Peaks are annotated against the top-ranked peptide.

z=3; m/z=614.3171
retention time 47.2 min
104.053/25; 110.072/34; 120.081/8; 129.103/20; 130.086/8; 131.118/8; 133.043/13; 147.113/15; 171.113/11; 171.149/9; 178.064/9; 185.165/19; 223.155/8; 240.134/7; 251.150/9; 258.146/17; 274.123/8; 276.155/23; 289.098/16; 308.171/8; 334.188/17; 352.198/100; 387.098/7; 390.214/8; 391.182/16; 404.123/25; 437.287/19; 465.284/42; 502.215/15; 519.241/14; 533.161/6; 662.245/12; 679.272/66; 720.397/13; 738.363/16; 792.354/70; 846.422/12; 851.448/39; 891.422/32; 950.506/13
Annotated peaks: y1 147.113 | y2 276.155 | y3 391.182 | y4 519.241 | y5 679.272 | y6 792.354 | y7 891.422 | b3 352.198 | b4 465.284 | b7 720.397 | b8 851.448 | b9 950.506 | y1-H2O 129.103 | y1-NH3 130.086 | y2-H2O 258.146 | y4-NH3 502.215 | y5-NH3 662.245 | b3-H2O 334.188 | a4 437.287 | int HI-CO 223.155 | int HI 251.150 | int IC(+57.02) 274.123 | int C(+57.02)Q 289.098 | int C(+57.02)QD 404.123 | Imm-M 104.053 | Imm-H 110.072 | Imm-C(cam) 133.043
Candidate: LTHIPTGMVVIC(+57.02)QDEK - almost certain, 99%
PTMs: carbamidomethylation on C12; Elemental formula: C79H133N21O25S2; Mass error: +3.9 ppm; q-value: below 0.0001; Neutral mass: 1839.929 Da; Stretches of unproven order: L1-H3, P5-G7

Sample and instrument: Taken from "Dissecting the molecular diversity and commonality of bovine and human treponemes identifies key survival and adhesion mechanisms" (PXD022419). Sample conditions: material: cell pellet. Enzyme: trypsin. Analysis was carried out on Q Exactive.